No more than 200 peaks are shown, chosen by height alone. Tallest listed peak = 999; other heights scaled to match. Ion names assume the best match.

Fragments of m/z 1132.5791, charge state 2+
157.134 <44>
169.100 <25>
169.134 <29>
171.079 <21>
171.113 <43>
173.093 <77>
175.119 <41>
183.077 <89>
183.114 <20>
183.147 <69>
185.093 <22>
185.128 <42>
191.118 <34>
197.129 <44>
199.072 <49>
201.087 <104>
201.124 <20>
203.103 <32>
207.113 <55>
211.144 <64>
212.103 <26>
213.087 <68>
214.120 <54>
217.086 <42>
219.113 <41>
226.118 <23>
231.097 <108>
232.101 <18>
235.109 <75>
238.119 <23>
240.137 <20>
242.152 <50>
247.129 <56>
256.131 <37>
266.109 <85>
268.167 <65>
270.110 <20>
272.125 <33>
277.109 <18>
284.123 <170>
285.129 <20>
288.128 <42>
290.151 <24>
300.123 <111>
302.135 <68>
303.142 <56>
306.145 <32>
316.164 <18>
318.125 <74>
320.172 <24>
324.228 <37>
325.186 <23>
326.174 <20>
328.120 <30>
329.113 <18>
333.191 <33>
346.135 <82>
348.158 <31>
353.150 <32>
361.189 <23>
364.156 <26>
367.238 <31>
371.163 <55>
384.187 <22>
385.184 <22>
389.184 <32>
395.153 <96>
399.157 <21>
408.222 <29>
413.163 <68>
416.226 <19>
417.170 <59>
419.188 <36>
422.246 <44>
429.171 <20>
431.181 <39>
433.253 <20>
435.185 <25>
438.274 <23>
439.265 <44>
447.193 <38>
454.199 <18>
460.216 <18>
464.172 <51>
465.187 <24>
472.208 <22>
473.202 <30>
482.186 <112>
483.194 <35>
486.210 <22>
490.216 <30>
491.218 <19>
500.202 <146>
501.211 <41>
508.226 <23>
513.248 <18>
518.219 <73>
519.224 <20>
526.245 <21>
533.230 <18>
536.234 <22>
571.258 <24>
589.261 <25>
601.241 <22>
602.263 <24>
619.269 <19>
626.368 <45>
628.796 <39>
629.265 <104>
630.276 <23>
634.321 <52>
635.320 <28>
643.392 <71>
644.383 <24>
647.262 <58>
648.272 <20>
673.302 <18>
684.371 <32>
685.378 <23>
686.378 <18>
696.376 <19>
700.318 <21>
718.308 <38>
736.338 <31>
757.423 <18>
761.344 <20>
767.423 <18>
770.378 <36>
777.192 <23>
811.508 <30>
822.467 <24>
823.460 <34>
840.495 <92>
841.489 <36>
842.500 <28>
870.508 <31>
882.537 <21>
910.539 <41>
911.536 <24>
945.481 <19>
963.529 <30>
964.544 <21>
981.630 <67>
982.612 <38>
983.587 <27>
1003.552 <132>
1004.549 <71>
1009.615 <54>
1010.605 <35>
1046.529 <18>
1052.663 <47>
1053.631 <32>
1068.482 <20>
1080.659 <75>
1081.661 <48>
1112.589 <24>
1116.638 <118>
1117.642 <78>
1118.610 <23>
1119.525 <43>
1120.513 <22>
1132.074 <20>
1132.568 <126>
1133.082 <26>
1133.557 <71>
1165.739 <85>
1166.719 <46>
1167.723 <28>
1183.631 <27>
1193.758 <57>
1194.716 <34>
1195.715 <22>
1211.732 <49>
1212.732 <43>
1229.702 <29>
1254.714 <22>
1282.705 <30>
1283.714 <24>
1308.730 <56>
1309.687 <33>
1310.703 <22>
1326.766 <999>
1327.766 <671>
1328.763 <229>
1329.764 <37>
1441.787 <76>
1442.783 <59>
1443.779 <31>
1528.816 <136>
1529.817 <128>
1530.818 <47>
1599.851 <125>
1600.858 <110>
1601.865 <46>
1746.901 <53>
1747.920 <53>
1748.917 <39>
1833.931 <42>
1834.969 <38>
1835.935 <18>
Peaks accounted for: 247.13: y2, 840.50: y8, 1003.55: y9, 1116.64: y10, 1229.70: y11, 1326.77: y12, 1441.79: y13, 1528.82: y14, 1599.85: y15, 201.09: b2, 302.14: b3, 431.18: b4, 518.22: b5, 822.47: y8-H2O, 823.46: y8-NH3, 1211.73: y11-H2O, 183.08: b2-H2O, 284.12: b3-H2O, 413.16: b4-H2O, 500.20: b5-H2O, 647.26: b6-H2O, 718.31: b7-H2O, 173.09: a2, 490.22: a5, 1132.57: parent^2, 157.13: int(AL-CO), 169.13: int(PV-CO), 171.11: int(VA), 183.15: int(PI-CO), 185.09: int(DP-CO), 185.13: int(AL), 191.12: int(FA-CO), 197.13: int(PV), 203.10: int(TE-CO), 207.11: int(SF-CO), 211.14: int(PI), 213.09: int(DP), 219.11: int(FA), 231.10: int(TE), 235.11: int(SF), 268.17: int(PVA), 306.15: int(SFA), 320.17: int(YR), 324.23: int(PIL), 433.25: int(LYR), 435.19: int(ESFA), 438.27: int(PVAVA), 643.39: int(PILYR), 232.10: int(TE)+i, 285.13: b3-H2O+i, 491.22: a5+i, 519.22: b5+i, 1004.55: y9+i, 1117.64: y10+i, 1212.73: y11-H2O+i, 1327.77: y12+i, 1328.76: y12+2i, 1329.76: y12+3i, 1442.78: y13+i, 1443.78: y13+2i, 1529.82: y14+i, 1530.82: y14+2i, 1600.86: y15+i, 1601.87: y15+2i
Plausible peptides:
* EATESFASDPILYRPVAVALD	99%
Formula: C102H158N24O34
Monoisotopic mass: 2263.1372 Da
Mass error: +2.8 ppm
Share of listed intensity explained: 54%
Backbone bonds with an ion: 13 of 20
Organism: Mus musculus

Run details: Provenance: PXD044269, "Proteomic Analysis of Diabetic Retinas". Species sampled: Mus musculus. Recorded for this sample: strain: C57BL/6J; material: retina; extract: global proteome (no glycan enrichment). Enzymatic digestion was performed using trypsin. Instrument = LTQ Orbitrap Velos; fragmentation = HCD.